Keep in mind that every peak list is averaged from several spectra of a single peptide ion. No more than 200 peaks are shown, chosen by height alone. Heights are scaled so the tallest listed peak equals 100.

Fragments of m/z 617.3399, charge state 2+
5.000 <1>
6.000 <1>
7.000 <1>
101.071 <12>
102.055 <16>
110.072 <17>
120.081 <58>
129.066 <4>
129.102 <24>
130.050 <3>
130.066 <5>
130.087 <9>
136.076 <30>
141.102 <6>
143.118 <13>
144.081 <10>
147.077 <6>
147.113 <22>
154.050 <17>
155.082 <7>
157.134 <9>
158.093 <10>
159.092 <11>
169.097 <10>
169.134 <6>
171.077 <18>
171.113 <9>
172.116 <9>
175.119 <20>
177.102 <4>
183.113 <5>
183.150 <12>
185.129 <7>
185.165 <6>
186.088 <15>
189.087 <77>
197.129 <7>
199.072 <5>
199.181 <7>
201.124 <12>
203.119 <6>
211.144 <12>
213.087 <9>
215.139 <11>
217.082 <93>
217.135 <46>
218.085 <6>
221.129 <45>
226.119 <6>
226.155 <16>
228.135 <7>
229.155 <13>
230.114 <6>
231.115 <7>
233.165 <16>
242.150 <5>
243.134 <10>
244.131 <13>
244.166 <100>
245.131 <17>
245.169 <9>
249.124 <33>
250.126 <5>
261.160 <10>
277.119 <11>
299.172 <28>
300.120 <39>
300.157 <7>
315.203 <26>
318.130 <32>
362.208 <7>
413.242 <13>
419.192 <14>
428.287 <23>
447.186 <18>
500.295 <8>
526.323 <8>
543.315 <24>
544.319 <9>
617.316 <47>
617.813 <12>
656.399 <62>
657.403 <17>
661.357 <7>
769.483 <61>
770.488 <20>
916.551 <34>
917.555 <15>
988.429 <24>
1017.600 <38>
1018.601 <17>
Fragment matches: 147.113 (y1), 244.166 (y2), 315.203 (y3), 428.287 (y4), 543.315 (y5), 656.399 (y6), 769.483 (y7), 916.551 (y8), 1017.600 (y9), 217.082 (b2), 318.130 (b3), 129.102 (y1-H2O), 130.087 (y1-NH3), 226.155 (y2-H2O), 500.295 (y9-H2O++), 199.072 (b2-H2O), 300.120 (b3-H2O), 447.186 (b4-H2O), 189.087 (a2), 141.102 (internal AP-CO), 157.134 (internal LA-CO), 169.097 (internal AP), 185.129 (internal LA), 221.129 (internal TF-CO), 231.115 (internal TF-H2O), 233.165 (internal FI-CO), 249.124 (internal TF), 261.160 (internal FI), 300.157 (internal DLA), 362.208 (internal TFI), 413.242 (internal LDLA), 102.055 (E immonium), 120.081 (F immonium), 218.085 (b2 M+1), 245.169 (y2 M+1), 250.126 (internal TF M+1), 544.319 (y5 M+1), 657.403 (y6 M+1), 770.488 (y7 M+1), 917.555 (y8 M+1), 1018.601 (y9 M+1)
Candidate peptides: {"SETFILDLAPK": "high, 99%"}
Source protein: Uncharacterized ABC transporter ATP-binding protein YadG (yadG, P36879)
Protein positions: 229-239
Stretches of unproven order: S1-E2

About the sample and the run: Organism: Escherichia coli. Frag. method: HCD.